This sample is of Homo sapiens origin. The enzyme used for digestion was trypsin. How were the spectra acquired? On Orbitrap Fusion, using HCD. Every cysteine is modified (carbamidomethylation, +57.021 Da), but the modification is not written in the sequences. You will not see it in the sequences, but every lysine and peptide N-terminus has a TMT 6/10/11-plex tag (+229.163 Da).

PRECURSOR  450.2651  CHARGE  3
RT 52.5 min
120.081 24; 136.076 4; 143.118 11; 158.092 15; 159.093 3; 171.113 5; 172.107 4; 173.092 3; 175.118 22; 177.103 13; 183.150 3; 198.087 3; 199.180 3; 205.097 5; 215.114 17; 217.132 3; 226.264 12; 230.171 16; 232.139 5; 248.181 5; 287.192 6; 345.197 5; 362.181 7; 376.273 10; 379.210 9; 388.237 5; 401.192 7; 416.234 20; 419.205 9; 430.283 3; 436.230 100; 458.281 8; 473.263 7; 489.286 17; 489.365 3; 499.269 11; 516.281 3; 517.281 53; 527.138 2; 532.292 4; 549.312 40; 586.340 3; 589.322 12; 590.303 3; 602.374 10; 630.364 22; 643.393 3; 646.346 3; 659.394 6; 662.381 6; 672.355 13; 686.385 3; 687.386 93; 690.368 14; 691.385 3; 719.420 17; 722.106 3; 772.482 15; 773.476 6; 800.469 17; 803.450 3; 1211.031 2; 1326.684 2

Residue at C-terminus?
R, that is, arginine.

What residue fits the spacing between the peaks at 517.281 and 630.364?
A gap of 113.083 fits leucine or isoleucine (L/I), residue mass 113.084.

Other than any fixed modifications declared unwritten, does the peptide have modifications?
No modifications to list.

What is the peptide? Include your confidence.
GETLGLIGFGR
Probability correct: 99%

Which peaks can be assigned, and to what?
120.081 = imm(F), 143.118 = int LG-CO, 158.092 = y1-NH3, 171.113 = int LG, 175.118 = y1, 177.103 = int GF-CO, 205.097 = int GF, 215.114 = y2-NH3, 230.171 = tag ion, 232.139 = y2, 287.192 = b1, 362.181 = y3-NH3, 379.210 = y3, 388.237 = a2, 416.234 = b2, 419.205 = y4-NH3, 436.230 = y4, 489.286 = a3, 499.269 = b3-H2O, 517.281 = b3, 532.292 = y5-NH3, 549.312 = y5, 602.374 = a4, 630.364 = b4, 659.394 = a5, 687.386 = b5, 719.420 = y7, 800.469 = b6

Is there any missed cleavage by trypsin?
Zero.

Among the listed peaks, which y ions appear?
y1, y2, y3, y4, y5 and y7.

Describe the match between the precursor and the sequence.
With a calculated m/z of 450.2644, the error comes to +1.6 ppm.